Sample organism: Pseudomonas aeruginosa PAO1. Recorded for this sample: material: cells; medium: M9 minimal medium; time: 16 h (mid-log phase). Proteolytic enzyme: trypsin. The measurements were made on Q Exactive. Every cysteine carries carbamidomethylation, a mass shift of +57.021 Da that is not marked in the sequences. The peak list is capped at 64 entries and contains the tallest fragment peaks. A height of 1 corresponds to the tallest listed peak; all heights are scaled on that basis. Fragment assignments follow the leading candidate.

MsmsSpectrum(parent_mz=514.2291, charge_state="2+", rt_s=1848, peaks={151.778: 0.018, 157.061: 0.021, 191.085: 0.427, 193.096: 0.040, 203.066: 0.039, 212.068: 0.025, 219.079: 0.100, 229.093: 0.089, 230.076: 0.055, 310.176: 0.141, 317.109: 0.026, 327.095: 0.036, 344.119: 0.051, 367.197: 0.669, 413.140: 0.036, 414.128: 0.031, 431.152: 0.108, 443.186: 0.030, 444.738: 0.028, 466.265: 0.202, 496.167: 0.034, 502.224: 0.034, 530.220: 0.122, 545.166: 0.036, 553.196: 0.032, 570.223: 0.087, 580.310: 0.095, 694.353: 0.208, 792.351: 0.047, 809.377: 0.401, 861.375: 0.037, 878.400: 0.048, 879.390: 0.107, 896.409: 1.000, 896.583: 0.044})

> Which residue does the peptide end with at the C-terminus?
Lysine (K).

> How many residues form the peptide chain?
Residues: 9.

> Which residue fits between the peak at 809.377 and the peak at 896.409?
The interval measures 87.032 and matches serine (S), residue mass 87.032.

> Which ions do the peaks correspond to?
191.085 [a2]; 203.066 [int. SD]; 219.079 [b2]; 229.093 [int. NN]; 230.076 [int. DN]; 310.176 [y2]; 317.109 [int. SDN]; 344.119 [int. DNN]; 367.197 [y3]; 431.152 [int. SDNN]; 443.186 [int. DNNV]; 466.265 [y4]; 545.166 [b5-NH3]; 580.310 [y5]; 694.353 [y6]; 792.351 [y7-NH3]; 809.377 [y7]; 878.400 [y8-H2O]; 879.390 [y8-NH3]; 896.409 [y8]

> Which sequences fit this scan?
MSDNNVGYK
Probability correct: 99%
Also possible: n/a